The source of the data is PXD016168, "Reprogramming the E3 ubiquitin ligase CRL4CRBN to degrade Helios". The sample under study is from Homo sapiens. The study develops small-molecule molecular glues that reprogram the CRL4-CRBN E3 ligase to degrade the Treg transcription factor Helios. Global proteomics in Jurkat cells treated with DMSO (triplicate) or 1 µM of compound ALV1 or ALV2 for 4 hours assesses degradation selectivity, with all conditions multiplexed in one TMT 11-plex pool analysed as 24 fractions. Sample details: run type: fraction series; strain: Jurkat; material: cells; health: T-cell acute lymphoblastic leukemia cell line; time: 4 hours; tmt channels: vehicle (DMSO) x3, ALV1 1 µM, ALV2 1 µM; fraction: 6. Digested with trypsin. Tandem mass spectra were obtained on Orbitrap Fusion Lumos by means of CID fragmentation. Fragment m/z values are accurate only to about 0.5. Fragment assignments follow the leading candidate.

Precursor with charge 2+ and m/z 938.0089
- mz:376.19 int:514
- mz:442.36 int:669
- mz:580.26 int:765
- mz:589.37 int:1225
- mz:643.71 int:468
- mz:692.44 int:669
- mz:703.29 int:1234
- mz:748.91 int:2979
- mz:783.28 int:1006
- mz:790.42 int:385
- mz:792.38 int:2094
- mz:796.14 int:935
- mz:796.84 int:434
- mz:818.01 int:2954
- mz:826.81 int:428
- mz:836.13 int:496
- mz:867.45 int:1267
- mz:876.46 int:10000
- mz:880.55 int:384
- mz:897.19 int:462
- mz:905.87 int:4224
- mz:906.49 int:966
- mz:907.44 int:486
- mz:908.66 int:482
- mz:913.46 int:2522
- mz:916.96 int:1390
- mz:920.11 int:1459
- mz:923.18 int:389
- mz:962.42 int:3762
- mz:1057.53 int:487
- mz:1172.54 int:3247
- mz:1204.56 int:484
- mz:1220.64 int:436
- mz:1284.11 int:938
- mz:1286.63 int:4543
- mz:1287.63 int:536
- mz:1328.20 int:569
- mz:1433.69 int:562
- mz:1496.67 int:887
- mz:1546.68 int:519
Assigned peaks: 1286.63 b10, 962.42 b7, 1172.54 b9, 913.46 y9, 703.29 y7, 589.37 y6, 1496.67 b12, 442.36 b2, 1433.69 y14, 1287.63 b10 isotope, 1546.68 y15, 1057.53 y11, 1204.56 y12, 790.42 a5
Rank 1: (+229.16)-VLTQM(+15.99)GSPLNPISSVS - 99%
Mods: a TMT 6/10/11-plex tag on the N-terminus and oxidation on M5; Theoretical neutral mass: 1874.0022 Da; Share of listed intensity explained: 36%; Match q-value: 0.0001; Protein match: Mothers against decapentaplegic homolog 5 (SMAD5, Q99717); Taxon: Homo sapiens; Order taken from the database: T3-Q4, G6-S7, P8-L9, P11-I12, S13-S16